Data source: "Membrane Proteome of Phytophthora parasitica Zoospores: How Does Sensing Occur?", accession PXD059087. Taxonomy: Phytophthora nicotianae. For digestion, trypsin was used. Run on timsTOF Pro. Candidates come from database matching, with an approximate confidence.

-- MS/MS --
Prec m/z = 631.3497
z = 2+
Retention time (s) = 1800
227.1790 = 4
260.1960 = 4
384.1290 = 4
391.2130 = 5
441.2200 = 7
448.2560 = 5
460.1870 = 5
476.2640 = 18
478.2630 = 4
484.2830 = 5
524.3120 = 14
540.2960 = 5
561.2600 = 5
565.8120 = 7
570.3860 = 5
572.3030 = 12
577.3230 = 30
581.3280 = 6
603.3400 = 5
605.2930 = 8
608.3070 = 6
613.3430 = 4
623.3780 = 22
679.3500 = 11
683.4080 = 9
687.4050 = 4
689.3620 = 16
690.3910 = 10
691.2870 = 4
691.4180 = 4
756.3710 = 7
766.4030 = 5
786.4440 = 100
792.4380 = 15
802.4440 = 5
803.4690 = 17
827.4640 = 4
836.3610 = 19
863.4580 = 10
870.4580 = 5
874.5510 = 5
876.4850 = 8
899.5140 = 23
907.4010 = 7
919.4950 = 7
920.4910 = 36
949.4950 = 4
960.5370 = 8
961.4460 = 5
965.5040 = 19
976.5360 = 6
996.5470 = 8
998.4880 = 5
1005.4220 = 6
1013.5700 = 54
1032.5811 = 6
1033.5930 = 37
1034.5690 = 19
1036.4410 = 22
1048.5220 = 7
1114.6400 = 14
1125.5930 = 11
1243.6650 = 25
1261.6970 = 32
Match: FTNIYVYTIK
Confidence in the match: confident
Chemical formula: C62H92N12O16; Calculated mass: 1260.6754 Da; Share of listed intensity explained: 28%; Cleavages seen: 6 of 9; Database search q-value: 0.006; Neutral mass: 1260.685 Da; Order not shown by the fragments: F1-T2, Y7-T8, I9-K10
What each peak is: 260.1960 y2+ | 524.3120 y4+ | 623.3780 y5+ | 786.4440 y6+ | 899.5140 y7+ | 996.5470 y8-NH3+ | 1013.5700 y8+